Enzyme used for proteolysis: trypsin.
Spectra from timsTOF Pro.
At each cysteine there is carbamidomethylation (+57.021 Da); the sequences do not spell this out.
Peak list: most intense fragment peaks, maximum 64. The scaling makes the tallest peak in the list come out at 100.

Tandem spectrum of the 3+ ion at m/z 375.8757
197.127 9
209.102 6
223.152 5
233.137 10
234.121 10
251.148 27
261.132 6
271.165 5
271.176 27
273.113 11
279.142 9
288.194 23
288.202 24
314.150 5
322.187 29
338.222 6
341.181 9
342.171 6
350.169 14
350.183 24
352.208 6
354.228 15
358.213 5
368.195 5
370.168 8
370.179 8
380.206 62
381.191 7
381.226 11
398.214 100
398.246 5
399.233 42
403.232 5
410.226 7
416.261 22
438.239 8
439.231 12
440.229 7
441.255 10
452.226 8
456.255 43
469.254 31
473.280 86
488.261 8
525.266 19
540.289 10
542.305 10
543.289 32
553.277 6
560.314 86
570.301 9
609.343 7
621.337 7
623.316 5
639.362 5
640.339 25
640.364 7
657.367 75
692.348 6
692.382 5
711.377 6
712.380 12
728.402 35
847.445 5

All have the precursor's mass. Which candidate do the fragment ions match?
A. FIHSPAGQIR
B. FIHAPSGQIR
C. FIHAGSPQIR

The answer is FIHAPSGQIR, option B.

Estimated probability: 99%
Assignments:
int HA 209.102
int IH-CO 223.152
int IH 251.148
y2-NH3 271.176
y2 288.202
int IHA 322.187
int PSGQ 370.168
b3-H2O 380.206
b3 398.214
y3-H2O 398.246
y3-NH3 399.233
y3 416.261
y4-NH3 456.255
b4 469.254
y4 473.280
y5-H2O 542.305
y5-NH3 543.289
y5 560.314
y6-H2O 639.362
y6-NH3 640.339
y6 657.367
b7-H2O 692.348
y7-NH3 711.377
y7 728.402
y8-H2O 847.445